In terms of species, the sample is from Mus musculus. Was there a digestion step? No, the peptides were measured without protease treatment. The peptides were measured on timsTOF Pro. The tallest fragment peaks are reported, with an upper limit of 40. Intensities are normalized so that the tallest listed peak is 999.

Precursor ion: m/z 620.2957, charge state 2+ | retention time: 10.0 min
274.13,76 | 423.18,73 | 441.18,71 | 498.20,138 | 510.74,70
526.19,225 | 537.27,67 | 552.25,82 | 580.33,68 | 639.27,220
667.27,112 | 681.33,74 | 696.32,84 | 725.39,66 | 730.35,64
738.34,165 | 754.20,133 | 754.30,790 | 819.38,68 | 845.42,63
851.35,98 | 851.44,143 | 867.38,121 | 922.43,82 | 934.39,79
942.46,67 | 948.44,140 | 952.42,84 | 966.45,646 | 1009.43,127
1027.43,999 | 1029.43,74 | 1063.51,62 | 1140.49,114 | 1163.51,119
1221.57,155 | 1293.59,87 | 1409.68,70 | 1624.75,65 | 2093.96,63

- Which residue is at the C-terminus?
  Glycine, i.e. G.

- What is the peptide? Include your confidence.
  1. VISDEHGIDPTG (confidence 99%)

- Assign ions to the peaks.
  696.32: y7; 1027.43: y10; 681.33: b6; 738.34: b7; 851.44: b8; 966.45: b9; 1063.51: b10; 1009.43: y10-H2O; 948.44: b9-H2O

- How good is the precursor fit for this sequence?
  The m/z calculates to 620.2962, so the error is -0.8 ppm.

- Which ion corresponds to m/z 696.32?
  Peak at m/z 696.32, assigned y7: the last 7 residues (HGIDPTG), charge 1+.

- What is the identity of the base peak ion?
  The peak at m/z 1027.43 is y10: the last 10 residues (SDEHGIDPTG), charge 1+.